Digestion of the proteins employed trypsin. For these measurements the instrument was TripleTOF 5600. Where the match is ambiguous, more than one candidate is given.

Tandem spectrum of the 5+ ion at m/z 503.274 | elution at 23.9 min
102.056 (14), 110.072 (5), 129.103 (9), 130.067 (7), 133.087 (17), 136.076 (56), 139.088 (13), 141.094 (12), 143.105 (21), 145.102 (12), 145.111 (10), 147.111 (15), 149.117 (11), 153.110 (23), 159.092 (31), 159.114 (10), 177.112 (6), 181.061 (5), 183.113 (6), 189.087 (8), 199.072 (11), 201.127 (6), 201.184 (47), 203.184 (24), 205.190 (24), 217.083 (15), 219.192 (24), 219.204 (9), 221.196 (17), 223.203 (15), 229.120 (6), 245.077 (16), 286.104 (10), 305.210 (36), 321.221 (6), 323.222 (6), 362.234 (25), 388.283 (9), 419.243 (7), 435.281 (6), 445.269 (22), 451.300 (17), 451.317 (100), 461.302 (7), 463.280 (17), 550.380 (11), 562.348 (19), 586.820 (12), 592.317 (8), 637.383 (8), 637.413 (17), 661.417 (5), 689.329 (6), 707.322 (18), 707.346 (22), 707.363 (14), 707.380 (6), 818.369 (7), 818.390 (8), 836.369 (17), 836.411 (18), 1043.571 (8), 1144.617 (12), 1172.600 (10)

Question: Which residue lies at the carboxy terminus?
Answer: K (lysine).

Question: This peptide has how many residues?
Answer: Residues: 14.

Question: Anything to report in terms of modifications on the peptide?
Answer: Yes, an iTRAQ 8-plex tag on the N-terminus, an iTRAQ 8-plex tag on K8 and an iTRAQ 8-plex tag on K14.

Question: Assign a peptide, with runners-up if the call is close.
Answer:
1) (+304.21)-GTEDEVEK(+304.21)YSESVK(+304.21): 99%

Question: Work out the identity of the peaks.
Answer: 451.317 y1; 136.076 immonium Y; 305.210 whole tag; 362.234 b1; 707.346 b4; 445.269 b2-18; 637.413 y3; 463.280 b2; 102.056 immonium E; 550.380 y2; 592.317 b3; 818.390 b5-18; 689.329 b4-18; 435.281 a2; 661.417 internal-VEK(+304.21)

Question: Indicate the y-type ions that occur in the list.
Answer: y1, y2 and y3.

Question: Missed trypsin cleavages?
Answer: Cleavage was missed after K8, for a total of 1.

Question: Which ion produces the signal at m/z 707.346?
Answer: m/z 707.346 is due to b4, that is, the first 4 residues (GTED), charge 1+.

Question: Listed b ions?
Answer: b1, b2, b3 and b4.